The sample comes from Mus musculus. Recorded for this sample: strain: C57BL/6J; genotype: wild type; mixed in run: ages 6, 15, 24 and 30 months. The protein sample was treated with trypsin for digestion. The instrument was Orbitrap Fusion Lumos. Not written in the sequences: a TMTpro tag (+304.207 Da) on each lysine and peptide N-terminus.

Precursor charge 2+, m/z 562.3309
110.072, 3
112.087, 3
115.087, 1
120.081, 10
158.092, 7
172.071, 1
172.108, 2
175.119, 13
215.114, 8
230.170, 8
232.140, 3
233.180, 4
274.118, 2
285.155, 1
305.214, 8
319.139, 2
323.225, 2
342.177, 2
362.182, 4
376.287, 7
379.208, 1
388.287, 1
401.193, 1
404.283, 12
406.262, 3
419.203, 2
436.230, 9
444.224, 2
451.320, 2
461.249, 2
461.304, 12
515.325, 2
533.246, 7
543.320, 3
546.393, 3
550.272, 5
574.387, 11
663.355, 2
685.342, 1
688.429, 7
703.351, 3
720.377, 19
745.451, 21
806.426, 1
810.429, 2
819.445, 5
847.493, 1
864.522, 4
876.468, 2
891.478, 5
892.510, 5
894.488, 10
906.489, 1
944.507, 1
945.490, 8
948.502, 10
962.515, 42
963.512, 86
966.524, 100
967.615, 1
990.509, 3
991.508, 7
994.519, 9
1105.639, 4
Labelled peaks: 175.119 y1, 232.140 y2, 379.208 y3, 436.230 y4, 550.272 y5, 663.355 y6, 720.377 y7, 404.283 b1, 461.304 b2, 574.387 b3, 688.429 b4, 745.451 b5, 158.092 y1-NH3, 215.114 y2-NH3, 362.182 y3-NH3, 419.203 y4-NH3, 533.246 y5-NH3, 703.351 y7-NH3, 376.287 a1, 546.393 a3, 285.155 internal GIN, 319.139 internal NGF, 342.177 internal GING, 112.087 R-NH3 immonium, 120.081 F immonium, 305.214 tag ion
Sequences that fit:
#1 VGINGFGR [high]
Elemental formula: C44[13C]7H83N13[15N]2O13
Cleavages seen: 7 of 7
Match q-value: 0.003
Protein: Glyceraldehyde-3-phosphate dehydrogenase, testis-specific (Gapdhs, Q64467)
Residues the ladder does not order: none